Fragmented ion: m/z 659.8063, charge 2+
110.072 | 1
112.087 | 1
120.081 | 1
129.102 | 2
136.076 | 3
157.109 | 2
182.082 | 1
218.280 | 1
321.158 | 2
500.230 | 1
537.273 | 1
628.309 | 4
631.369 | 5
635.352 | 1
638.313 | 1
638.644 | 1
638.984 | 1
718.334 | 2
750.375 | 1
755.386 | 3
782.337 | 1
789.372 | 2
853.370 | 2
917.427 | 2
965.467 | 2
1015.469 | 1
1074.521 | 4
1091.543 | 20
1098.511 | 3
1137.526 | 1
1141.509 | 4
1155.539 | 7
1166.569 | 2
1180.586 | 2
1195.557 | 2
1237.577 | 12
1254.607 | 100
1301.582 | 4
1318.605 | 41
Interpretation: RM[Oxidation]MEAFAQRY
Match confidence: 0.80
Lower-ranked matches: RMM[Oxidation]EAFAQRY (0.05)
The doubt is over which residue is modified.
Precursor neutral mass: 1317.598 Da
What each peak is, taking the likeliest candidate:
m/z 182.082: y(1)
m/z 537.273: y(4)
m/z 755.386: y(6)
m/z 1015.469: y(8)
m/z 782.337: b(6)
m/z 853.370: b(7)
m/z 1137.526: b(9)
m/z 321.158: y(2)-17
m/z 1098.511: y(9)-64
m/z 500.230: b(4)-64
m/z 718.334: b(6)-64
m/z 789.372: b(7)-64
m/z 917.427: b(8)-64
m/z 1318.605: precursor
m/z 112.087: imm(R-17)
m/z 120.081: imm(F)
m/z 136.076: imm(Y)

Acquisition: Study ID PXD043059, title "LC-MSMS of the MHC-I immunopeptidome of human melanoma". The sample was sourced from Homo sapiens. The peptides went into the measurement without being digested by a protease. For these measurements the instrument was orbitrap.